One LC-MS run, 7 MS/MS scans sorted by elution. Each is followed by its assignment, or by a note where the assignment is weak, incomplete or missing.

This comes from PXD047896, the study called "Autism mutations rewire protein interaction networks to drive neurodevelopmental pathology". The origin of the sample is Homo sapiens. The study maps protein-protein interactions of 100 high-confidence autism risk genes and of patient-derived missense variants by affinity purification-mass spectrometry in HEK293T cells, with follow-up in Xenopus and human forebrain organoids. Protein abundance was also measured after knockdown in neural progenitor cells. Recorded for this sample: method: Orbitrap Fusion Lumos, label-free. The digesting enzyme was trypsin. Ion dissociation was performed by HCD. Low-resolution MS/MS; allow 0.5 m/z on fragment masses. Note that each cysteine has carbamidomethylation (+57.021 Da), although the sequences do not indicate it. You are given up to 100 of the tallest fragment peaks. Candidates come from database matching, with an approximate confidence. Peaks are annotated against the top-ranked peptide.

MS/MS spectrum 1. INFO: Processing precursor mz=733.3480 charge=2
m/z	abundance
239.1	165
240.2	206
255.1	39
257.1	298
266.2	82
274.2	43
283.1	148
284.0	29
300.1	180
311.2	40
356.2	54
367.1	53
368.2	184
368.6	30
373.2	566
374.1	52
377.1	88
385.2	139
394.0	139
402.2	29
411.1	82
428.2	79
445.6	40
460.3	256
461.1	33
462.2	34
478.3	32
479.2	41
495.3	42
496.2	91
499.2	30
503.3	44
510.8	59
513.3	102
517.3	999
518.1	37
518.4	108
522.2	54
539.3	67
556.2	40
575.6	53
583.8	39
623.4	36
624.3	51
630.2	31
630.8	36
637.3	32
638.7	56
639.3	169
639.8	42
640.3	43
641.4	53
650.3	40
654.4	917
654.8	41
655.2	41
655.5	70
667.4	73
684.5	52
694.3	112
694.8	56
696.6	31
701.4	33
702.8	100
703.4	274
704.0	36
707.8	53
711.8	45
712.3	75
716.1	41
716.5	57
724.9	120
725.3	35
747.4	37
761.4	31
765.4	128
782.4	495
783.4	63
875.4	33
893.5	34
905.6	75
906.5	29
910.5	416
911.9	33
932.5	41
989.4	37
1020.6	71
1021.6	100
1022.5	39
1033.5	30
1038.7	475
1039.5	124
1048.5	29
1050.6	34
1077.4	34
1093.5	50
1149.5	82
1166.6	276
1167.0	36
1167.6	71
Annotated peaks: 373.2 -> y3 +PTR, 460.3 -> y4 +S, 517.3 -> y5 +G, 654.4 -> y6 +H, 782.4 -> y7 +Q, 910.5 -> y8 +Q, 1038.7 -> y9 +Q, 1166.6 -> y10 +Q, 300.1 -> b2 +[Carbamyl]-QQ, 428.2 -> b3 +Q, 556.2 -> b4 +Q, 684.5 -> b5 +Q, 1093.5 -> b9, 765.4 -> y7-NH3, 1020.6 -> y9-H2O, 1149.5 -> y10-NH3, 283.1 -> b2-NH3, 411.1 -> b3-NH3, 539.3 -> b4-NH3, 667.4 -> b5-NH3, 932.5 -> b7-NH3, 989.4 -> b8-NH3, 374.1 -> y3 isotope, 783.4 -> y7 isotope, 1039.5 -> y9 isotope
Plausible peptides:
1. [Carbamyl]-QQQQQQHGSPTR: more likely than not

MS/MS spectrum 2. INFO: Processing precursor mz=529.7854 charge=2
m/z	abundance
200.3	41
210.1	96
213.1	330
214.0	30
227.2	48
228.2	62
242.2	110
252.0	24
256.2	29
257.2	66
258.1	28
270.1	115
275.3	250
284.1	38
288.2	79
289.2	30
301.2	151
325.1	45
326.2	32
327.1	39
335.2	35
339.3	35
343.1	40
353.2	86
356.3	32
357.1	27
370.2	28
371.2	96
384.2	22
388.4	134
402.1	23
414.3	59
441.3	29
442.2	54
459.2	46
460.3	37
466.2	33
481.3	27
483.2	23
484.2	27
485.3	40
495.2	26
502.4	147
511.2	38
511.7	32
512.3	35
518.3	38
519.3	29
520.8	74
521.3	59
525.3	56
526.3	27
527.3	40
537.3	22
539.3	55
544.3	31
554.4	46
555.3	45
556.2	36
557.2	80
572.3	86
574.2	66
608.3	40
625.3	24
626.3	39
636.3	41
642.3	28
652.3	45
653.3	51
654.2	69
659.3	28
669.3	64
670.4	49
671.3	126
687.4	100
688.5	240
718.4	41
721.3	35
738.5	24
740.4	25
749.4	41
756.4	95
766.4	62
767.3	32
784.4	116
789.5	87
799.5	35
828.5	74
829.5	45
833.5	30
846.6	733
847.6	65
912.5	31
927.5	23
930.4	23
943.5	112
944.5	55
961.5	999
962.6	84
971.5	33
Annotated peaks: 275.3 -> y2 +KK, 388.4 -> y3 +L, 502.4 -> y4 +N, 688.5 -> y5 +W, 789.5 -> y6 +T, 846.6 -> y7 +G, 961.5 -> y8 +D, 213.1 -> b2 +PD, 270.1 -> b3 +G, 371.2 -> b4 +T, 557.2 -> b5 +W, 671.3 -> b6 +N, 784.4 -> b7 +L, 912.5 -> b8 +K, 257.2 -> y2-H2O, 828.5 -> y7-H2O, 943.5 -> y8-H2O, 353.2 -> b4-H2O, 539.3 -> b5-H2O, 653.3 -> b6-H2O, 766.4 -> b7-H2O, 242.2 -> a3, 756.4 -> a7, 847.6 -> y7 isotope, 962.6 -> y8 isotope
Plausible peptides:
1. PDGTWNLKK: almost certain
Calculated monoisotopic mass: 1057.5556 Da
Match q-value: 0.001
Source protein: Dual specificity tyrosine-phosphorylation-regulated kinase 1A (DYRK1A, Q13627)
Order not shown by the fragments: none

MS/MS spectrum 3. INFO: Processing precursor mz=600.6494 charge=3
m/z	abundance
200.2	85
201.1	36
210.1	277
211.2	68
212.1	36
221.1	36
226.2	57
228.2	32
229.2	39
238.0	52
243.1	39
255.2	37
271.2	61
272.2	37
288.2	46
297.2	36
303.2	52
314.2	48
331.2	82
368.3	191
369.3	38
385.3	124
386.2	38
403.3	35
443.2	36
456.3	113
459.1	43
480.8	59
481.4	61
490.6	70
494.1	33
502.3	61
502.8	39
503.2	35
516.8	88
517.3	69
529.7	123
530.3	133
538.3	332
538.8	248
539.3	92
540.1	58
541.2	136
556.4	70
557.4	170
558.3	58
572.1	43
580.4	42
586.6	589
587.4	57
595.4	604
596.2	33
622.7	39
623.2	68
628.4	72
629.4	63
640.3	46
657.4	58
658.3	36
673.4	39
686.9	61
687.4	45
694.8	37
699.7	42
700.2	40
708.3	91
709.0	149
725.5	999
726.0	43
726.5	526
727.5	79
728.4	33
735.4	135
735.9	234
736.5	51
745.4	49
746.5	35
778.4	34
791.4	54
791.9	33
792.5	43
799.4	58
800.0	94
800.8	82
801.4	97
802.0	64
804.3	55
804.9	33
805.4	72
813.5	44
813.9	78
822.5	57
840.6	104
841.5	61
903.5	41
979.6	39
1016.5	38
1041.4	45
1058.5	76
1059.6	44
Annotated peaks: 288.2 -> y2 +LR, 385.3 -> y3 +P, 456.3 -> y4 +A, 557.4 -> y5 +T, 628.4 -> y6 +A, 725.5 -> y7 +P, 840.6 -> y8 +D, 735.4 -> y13 2+, 801.4 -> y14 2+ +M, 200.2 -> b1 +[Carbamyl]-R, 331.2 -> b2 +M, 556.4 -> b4 +PQ, 657.4 -> b5 +T, 480.8 -> b7 2+ +FR, 586.6 -> b9 2+ +DP, 708.3 -> b12 2+ +ATA, 813.5 -> b14 2+ +PL, 368.3 -> y3-NH3, 640.3 -> b5-NH3, 303.2 -> a2, 538.3 -> b8 2+ or b4-H2O, 369.3 -> y3-NH3 isotope, 386.2 -> y3 isotope, 558.3 -> y5 isotope, 841.5 -> y8 isotope
Plausible peptides:
1. [Carbamyl]-RMPQTFRDPATAPLR: highly likely
Calculated monoisotopic mass: 1798.9261 Da
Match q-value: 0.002
Source protein: Dual specificity tyrosine-phosphorylation-regulated kinase 1A (DYRK1A, Q13627)
Order not shown by the fragments: P3-Q4, F6-R7

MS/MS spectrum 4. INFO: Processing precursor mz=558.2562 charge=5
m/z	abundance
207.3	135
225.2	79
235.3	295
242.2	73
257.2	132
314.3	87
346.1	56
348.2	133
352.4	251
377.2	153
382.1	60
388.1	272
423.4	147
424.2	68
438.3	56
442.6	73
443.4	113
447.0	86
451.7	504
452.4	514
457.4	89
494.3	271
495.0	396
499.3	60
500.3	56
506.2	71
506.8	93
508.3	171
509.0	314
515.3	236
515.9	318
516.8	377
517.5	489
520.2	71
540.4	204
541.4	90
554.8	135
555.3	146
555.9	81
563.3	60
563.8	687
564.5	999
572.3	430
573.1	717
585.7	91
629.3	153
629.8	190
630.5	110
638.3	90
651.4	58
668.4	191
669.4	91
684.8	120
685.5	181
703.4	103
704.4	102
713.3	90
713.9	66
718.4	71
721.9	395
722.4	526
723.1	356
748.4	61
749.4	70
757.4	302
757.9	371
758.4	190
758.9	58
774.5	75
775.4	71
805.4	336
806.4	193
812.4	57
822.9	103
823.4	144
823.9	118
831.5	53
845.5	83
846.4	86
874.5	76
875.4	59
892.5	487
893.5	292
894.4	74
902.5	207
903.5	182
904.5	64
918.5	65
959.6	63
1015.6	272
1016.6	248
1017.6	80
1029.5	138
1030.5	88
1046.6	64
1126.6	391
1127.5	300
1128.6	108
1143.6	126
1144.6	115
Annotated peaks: 377.2 -> y3 +SDR, 540.4 -> y4 +Y, 668.4 -> y5 +Q, 805.4 -> y6 +H, 892.5 -> y7 +S, 447.0 -> y7 2+, 1029.5 -> y8 +H, 515.3 -> y8 2+, 1126.6 -> y9 +P, 563.8 -> y9 2+, 721.9 -> y12 2+ +GQM, 757.4 -> y13 2+ +A, 703.4 -> b6, 352.4 -> b6 2+, 774.5 -> b7 +A, 845.5 -> b8 +A, 423.4 -> b8 2+, 902.5 -> b9 +G, 451.7 -> b9 2+, 1015.6 -> b10 +L, 508.3 -> b10 2+, 1143.6 -> b11 +Q, 572.3 -> b11 2+, 638.3 -> b12 2+ +M, 831.5 -> b16 2+, 651.4 -> y5-NH3, 748.4 -> y13-H2O 2+, 314.3 -> b3-H2O, 541.4 -> y4 isotope, 669.4 -> y5 isotope, 806.4 -> y6 isotope, 893.5 -> y7 isotope, 1030.5 -> y8 isotope, 1127.5 -> y9 isotope, 1144.6 -> b11 isotope
Plausible peptides:
1. PSFSFHAAGLQMAGQMPHSHQYSDR: almost certain
Calculated monoisotopic mass: 2786.2442 Da
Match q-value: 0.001
Source protein: Dual specificity tyrosine-phosphorylation-regulated kinase 1A (DYRK1A, Q13627)
Order not shown by the fragments: P1-H6, G14-M16, S23-R25

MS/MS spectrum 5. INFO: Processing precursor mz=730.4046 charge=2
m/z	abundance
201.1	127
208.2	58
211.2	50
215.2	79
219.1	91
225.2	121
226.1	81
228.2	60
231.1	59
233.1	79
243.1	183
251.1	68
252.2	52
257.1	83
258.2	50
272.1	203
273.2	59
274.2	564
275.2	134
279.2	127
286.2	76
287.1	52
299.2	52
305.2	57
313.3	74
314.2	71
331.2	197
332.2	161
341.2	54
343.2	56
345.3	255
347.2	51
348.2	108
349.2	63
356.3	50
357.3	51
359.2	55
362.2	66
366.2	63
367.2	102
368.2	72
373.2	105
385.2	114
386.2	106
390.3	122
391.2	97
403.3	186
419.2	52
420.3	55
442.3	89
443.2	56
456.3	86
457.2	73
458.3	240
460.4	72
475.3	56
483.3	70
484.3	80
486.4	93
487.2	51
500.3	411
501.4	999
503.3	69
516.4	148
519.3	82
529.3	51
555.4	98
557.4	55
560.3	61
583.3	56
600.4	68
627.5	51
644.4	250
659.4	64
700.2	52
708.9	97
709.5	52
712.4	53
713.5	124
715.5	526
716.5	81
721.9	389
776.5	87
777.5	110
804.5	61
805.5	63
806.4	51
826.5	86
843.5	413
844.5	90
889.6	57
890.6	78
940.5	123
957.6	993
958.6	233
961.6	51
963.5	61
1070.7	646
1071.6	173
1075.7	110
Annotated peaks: 274.2 -> y2 +VR, 403.3 -> y3 +E, 516.4 -> y4 +I, 644.4 -> y5 +Q, 715.5 -> y6 +A, 843.5 -> y7 +Q, 957.6 -> y8 +N, 1070.7 -> y9 +L, 243.1 -> b2 +[Carbamyl]-KA, 390.3 -> b3 +F, 503.3 -> b4 +L, 627.5 -> y5-NH3, 826.5 -> y7-NH3, 940.5 -> y8-NH3, 225.2 -> b2-H2O, 486.4 -> b4-NH3, 215.2 -> a2, 362.2 -> a3, 475.3 -> a4, 716.5 -> y6 isotope, 844.5 -> y7 isotope, 958.6 -> y8 isotope, 1071.6 -> y9 isotope
Plausible peptides:
1. [Carbamyl]-KAFLNQAQIEVR: highly likely
Calculated monoisotopic mass: 1458.7943 Da
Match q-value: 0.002
Source protein: Dual specificity tyrosine-phosphorylation-regulated kinase 1A (DYRK1A, Q13627)
Order not shown by the fragments: K1-A2, V11-R12

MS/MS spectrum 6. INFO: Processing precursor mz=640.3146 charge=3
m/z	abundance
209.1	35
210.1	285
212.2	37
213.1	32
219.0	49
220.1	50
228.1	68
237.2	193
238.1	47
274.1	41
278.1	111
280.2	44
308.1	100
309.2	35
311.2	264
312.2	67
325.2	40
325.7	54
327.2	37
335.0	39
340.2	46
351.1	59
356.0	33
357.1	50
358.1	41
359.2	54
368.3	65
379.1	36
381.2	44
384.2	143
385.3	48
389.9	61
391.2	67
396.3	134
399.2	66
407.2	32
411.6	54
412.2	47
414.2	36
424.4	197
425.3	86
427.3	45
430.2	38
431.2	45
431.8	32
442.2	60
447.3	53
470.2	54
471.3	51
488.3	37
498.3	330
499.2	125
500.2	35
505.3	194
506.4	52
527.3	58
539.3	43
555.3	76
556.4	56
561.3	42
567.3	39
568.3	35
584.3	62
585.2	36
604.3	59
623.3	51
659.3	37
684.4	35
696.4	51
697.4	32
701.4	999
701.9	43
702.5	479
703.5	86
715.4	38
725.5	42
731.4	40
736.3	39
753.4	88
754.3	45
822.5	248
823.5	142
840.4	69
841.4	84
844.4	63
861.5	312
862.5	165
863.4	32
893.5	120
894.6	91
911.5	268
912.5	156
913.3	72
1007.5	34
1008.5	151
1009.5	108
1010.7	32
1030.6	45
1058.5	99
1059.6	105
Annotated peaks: 278.1 -> y2 +MK, 391.2 -> y3 +L, 505.3 -> y4 +N, 604.3 -> y5 +V, 701.4 -> y6 +P, 861.5 -> y7 +C, 1008.5 -> y8 +F, 237.2 -> b2 +VH, 384.2 -> b3 +F, 498.3 -> b4 +N, 696.4 -> b6 +PT, 753.4 -> b7 +G, 840.4 -> b8 +S, 911.5 -> b9 +A, 1058.5 -> b10 +F, 736.3 -> b7-NH3, 893.5 -> b9-H2O, 209.1 -> a2, 385.3 -> b3 isotope, 499.2 -> b4 isotope, 506.4 -> y4 isotope, 754.3 -> b7 isotope, 862.5 -> y7 isotope, 912.5 -> b9 isotope, 1009.5 -> y8 isotope
Plausible peptides:
1. VHFNPTGSAFCPVNLMK: almost certain
Calculated monoisotopic mass: 1917.9230 Da
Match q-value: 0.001
Source protein: Protein FAM117A (FAM117A, Q9C073)
Order not shown by the fragments: V1-H2, P5-T6, M16-K17

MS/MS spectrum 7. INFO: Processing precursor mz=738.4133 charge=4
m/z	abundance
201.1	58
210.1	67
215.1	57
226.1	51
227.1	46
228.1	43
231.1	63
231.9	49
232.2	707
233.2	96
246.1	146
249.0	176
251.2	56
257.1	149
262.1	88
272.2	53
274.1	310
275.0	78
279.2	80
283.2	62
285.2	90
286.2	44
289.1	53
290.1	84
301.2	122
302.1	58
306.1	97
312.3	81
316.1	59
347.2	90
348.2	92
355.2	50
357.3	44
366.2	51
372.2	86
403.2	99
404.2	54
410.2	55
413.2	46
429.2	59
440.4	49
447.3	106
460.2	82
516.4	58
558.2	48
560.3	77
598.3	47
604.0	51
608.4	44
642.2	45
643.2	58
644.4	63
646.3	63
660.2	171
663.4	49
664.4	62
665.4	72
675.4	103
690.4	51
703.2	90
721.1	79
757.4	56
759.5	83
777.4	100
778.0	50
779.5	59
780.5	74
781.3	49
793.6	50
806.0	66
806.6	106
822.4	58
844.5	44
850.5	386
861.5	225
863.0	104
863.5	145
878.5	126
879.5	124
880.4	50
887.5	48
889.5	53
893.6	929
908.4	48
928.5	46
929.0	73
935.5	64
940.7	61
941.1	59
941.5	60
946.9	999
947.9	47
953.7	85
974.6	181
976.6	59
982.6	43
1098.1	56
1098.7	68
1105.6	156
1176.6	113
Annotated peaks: 232.2 -> y2 +GR, 347.2 -> y3 +D, 644.4 -> y6 +ALL, 372.2 -> y7 2+ +V, 953.7 -> y9 +PL, 777.4 -> y14 2+, 806.0 -> y15 2+ +G, 863.0 -> y16 2+ +N, 850.5 -> y23 3+, 893.6 -> y24 3+ +E, 946.9 -> y25 3+ +C, 274.1 -> b2 +IC, 403.2 -> b3 +E, 757.4 -> b6 +GIR[Dimethyl], 982.6 -> b8 +PQ, 246.1 -> a2, 460.2 -> y4 or b4
Plausible peptides:
1. ICEGIR[Dimethyl]PQIMNGPLHPRPLVALLDGR: highly likely
Calculated monoisotopic mass: 2949.6157 Da
Source protein: C-terminal-binding protein 2 (CTBP2, P56545)
Order not shown by the fragments: G4-R6, P7-Q8, I9-M10, P13-R17, P18-L19, A21-L23, G25-R26